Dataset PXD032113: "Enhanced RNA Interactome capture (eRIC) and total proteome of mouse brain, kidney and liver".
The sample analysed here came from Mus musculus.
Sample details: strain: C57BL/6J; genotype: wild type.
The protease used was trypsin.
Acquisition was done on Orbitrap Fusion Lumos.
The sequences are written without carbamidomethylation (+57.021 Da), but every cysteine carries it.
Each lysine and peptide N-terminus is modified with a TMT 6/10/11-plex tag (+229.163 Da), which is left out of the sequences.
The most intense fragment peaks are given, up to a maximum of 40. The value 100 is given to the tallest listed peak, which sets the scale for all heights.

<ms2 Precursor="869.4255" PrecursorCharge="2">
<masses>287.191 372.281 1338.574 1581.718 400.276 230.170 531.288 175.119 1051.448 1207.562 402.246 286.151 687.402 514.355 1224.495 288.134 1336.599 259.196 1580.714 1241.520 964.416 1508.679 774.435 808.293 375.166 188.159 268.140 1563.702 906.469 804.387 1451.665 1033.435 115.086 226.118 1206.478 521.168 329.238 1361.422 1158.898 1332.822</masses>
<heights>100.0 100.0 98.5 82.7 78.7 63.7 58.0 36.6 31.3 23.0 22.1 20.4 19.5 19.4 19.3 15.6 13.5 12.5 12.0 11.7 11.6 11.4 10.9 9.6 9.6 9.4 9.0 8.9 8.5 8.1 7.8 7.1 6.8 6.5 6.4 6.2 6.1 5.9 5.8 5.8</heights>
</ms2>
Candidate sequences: {"GLPW[+3.9949]SCSADEVQR": "90%"}
Modifications: oxidation to kynurenine on W4; Chemical formula: C70[13C]4H117N20[15N]O25S; Calculated mass: 1736.8355 Da; Precursor mass error: +0.6 ppm; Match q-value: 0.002; Protein: Heterogeneous nuclear ribonucleoprotein H (Hnrnph1, O35737); Position in protein: 17-29; Neutral mass: 1736.836 Da; Order not fixed by the main ion series: S7-D9, V11-Q12
Peaks accounted for: 287.19 b(1)+, 372.28 a(2)+, 1338.57 y(11)+, 400.28 b(2)+, 230.17 whole tag, 531.29 y(4)+, 175.12 y(1)+, 1051.45 y(9)+, 1207.56 b(9)+, 402.25 y(3)+, 286.15 y(2)-NH3+, 687.40 b(4)+, 1224.50 y(10)-NH3+, 288.13 PW[+3.9949] internal, 1336.60 b(10)+, 259.20 a(1)+, 1241.52 y(10)+, 964.42 y(8)+, 774.44 b(5)+, 375.17 PW[+3.9949]S internal, 804.39 y(7)+, 1451.67 y(12)+, 1033.44 y(9)-H2O+